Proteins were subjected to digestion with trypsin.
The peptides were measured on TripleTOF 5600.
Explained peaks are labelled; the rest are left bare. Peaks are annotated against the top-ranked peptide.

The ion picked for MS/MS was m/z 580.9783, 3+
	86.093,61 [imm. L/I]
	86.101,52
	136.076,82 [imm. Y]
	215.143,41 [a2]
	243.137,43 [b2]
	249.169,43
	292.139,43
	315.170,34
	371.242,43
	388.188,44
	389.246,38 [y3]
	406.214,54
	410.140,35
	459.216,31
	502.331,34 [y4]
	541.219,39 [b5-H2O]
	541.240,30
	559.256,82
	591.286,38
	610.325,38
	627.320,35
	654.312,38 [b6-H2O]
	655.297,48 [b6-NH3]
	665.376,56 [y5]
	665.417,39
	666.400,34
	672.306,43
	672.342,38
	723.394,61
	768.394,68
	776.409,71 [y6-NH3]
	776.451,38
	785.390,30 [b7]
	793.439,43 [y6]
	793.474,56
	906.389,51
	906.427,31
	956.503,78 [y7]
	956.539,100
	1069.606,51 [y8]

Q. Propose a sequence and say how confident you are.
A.
1. IEDNSLLYQYLEIK (0.99)